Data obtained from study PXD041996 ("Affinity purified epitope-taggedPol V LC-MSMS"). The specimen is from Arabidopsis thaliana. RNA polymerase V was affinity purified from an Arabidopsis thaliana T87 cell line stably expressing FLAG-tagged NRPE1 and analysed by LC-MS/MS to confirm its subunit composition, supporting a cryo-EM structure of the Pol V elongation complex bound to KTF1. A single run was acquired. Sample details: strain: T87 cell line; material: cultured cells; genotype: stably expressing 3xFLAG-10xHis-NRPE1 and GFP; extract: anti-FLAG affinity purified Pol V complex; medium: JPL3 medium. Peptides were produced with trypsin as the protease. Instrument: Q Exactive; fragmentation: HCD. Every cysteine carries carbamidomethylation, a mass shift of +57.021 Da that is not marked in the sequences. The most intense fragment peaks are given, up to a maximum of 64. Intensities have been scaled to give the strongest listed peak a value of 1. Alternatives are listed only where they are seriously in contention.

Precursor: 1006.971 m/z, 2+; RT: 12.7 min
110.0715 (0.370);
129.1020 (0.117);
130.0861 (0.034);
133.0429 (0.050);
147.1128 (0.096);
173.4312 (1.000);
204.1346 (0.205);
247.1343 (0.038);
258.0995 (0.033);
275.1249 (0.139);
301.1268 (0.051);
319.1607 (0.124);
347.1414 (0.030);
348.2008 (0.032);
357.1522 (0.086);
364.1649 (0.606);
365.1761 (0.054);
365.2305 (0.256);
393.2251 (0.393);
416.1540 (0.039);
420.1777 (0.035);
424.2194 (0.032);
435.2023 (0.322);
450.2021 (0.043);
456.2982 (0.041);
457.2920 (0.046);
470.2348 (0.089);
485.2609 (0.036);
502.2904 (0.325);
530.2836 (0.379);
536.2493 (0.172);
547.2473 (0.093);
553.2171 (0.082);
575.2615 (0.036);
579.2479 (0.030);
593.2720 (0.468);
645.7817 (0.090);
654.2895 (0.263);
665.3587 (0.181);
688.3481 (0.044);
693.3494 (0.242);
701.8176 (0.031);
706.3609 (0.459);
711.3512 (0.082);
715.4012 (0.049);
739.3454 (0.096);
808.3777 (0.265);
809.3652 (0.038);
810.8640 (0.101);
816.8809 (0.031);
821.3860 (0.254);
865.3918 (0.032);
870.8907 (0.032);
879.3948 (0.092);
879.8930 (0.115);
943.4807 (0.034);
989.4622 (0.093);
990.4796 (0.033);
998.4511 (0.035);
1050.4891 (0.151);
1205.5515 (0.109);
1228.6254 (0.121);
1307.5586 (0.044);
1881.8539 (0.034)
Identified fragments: 110.0715 = immonium H; 129.1020 = a2; 130.0861 = y1-NH3; 133.0429 = immonium C(cam); 147.1128 = y1; 204.1346 = y2; 275.1249 = internal HH; 347.1414 = y3-NH3; 364.1649 = y3; 365.2305 = a4; 393.2251 = b4; 416.1540 = internal HYN[Deamidated]; 435.2023 = y4; 502.2904 = a5; 530.2836 = b5; 536.2493 = y5; 547.2473 = b10++; 553.2171 = internal HHYN[Deamidated]; 575.2615 = y6-H2O; 593.2720 = y6; 645.7817 = b12-NH3++; 654.2895 = b12++; 688.3481 = y7-H2O; 693.3494 = b6; 701.8176 = b13-H2O++; 706.3609 = y7; 739.3454 = b14++; 808.3777 = b7; 810.8640 = y15++; 816.8809 = b16-NH3++; 821.3860 = y8; 865.3918 = b8; 870.8907 = y16-NH3++; 879.3948 = y16++; 879.8930 = y16++ 13C; 998.4511 = precursor-NH3++; 1205.5515 = y12; 1307.5586 = b12
Candidate: VGVHHYN[Deamidated]GNNVDLGTACGK - 99%
Modified residues: deamidation on N7; Explained intensity: 72%; Bond coverage: 15 of 18; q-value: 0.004; Precursor neutral mass: 2011.927 Da; Order not shown by the fragments: V1-V3